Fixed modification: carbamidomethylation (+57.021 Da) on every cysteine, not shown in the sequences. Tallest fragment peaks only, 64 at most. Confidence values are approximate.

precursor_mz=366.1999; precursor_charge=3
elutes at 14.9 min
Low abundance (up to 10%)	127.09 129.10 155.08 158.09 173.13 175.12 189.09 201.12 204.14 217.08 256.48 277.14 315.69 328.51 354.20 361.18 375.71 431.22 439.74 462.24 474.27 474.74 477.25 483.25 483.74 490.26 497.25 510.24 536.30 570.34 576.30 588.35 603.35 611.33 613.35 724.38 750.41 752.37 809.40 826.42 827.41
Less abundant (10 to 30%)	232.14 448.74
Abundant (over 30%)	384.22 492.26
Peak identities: 175.12 is y1 +R, 232.14 is y2 +G, 361.18 is y3 +E, 474.27 is y4 +L, 315.69 is y5++ +R, 384.22 is y6++ +H, 256.48 is y6+++, 448.74 is y7++ +E, 492.26 is y8++ +S, 328.51 is y8+++, 201.12 is b2 +IS, 158.09 is y1-NH3, 613.35 is y5-NH3, 750.41 is y6-NH3, 375.71 is y6-NH3++, 439.74 is y7-H2O++, 483.25 is y8-H2O++, 483.74 is y8-NH3++, 173.13 is a2, 189.09 is int SE-CO, 217.08 is int SE, 510.24 is int SEHR, 536.30 is int EHRL
Candidate: ISEHRLEGR (confident, 99%)
Mods: none; Theoretical neutral mass: 1095.5785 Da; Share of listed intensity explained: 82%; Protein match: Protein purity of essence (LOC113494523, A0A7E5VK81); Residues: 3794-3802; Order not shown by the fragments: none

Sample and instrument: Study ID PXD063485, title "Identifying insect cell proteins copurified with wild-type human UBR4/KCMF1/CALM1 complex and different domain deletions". The biological source of the sample is Trichoplusia ni. The sample: strain: High Five cells; material: purified recombinant human UBR4/KCMF1/CALM1 complex with copurified insect proteins; extract: HisTrap affinity and size-exclusion purification. enzyme=trypsin. Fragmentation: HCD; instrument: Orbitrap Exploris 480.